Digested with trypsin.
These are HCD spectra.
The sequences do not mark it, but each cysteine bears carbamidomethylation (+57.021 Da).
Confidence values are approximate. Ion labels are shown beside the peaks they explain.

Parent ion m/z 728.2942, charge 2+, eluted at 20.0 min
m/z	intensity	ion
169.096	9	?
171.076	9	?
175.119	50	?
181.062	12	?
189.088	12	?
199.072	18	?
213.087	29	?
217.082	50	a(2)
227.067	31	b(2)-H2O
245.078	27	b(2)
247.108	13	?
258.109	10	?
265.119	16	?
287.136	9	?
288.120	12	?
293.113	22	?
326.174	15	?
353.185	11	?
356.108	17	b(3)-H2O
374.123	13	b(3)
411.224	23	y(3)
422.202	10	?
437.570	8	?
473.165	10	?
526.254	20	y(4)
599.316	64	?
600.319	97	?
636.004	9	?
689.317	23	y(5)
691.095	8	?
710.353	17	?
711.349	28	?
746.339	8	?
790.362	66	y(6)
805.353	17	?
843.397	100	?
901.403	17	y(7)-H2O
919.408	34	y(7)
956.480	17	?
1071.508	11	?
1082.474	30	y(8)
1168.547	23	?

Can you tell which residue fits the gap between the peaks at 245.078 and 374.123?
The residue matching the gap of 129.045 is glutamate (E), residue mass 129.043.

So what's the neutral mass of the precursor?
The neutral mass is 1454.574 Da, from (m/z − 1.00728) × 2.

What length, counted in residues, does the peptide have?
It has 11 residues.

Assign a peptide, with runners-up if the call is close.
EDEYETYDTYK
Match probability: 99%
Could also be: none
Likely also present: TDAPDLPEENQAR (2+, m/z 728.34): y(1) 175.119; b(3) 288.120; y(7) 843.397; y(8) 956.480; y(9) 1071.508